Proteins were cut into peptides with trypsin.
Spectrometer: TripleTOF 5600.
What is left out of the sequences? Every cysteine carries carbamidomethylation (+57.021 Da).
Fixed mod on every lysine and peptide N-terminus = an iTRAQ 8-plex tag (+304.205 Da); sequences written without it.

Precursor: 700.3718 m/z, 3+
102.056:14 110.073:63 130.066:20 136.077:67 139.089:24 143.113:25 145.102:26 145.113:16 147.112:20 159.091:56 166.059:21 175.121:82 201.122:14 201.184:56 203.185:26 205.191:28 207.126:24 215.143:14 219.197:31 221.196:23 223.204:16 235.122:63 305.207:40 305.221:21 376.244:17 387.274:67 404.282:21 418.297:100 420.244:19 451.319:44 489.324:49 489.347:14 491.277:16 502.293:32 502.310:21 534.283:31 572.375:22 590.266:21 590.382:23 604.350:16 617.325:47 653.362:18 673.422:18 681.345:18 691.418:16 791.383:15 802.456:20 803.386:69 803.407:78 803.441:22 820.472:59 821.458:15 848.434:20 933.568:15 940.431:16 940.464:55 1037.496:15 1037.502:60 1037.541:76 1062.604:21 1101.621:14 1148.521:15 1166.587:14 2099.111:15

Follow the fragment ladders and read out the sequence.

The precursor ion (m/z 700.3718, charge 3+) has a neutral mass of 2098.094 Da.

y ladder from the C-terminus, baseline water + proton = 19.018:
y1 175.121: +156.103 = R
y3 387.274: +212.153 = a mass that would fit L/I + V
y4 502.293: +115.019 = D
y5 617.325: +115.032 = D
y6 803.407: +186.082 = W
y7 940.464: +137.057 = H
y8 1037.502: +97.038 = P
MH+ exceeds the last y ion by 1061.60, corresponding to an unassigned stretch

b series, reading in from the N-terminus, initial value a proton (1.007):
b1 418.297: +417.290 = L/I with the terminal +304.21
b2 489.324: +71.027 = A
b3 590.382: +101.058 = T
b4 691.418: +101.036 = T
b5 820.472: +129.054 = E
b6 933.568: +113.096 = L/I
b7 1062.604: +129.036 = E

Reading, N- to C-terminus: LATTELEPHWDD[gap 212.153]R (unresolved stretches are given as masses). I and L are not distinguished.

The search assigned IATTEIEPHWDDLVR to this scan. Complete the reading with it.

212.153 Da is LV, whose residues add up to 212.152.
Its calculated mass is 2098.100 Da, and the precursor gives 2098.094.

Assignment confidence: firm
Ions assigned:
175.121,y1+
387.274,y3+
502.293,y4+
617.325,y5+
803.407,y6+
940.464,y7+
1037.502,y8+
418.297,b1+
489.324,b2+
590.382,b3+
691.418,b4+
820.472,b5+
933.568,b6+
1062.604,b7+
572.375,b3-H2O+
673.422,b4-H2O+
802.456,b5-H2O+
2099.111,precursor+
102.056,E immonium
110.073,H immonium
159.091,W immonium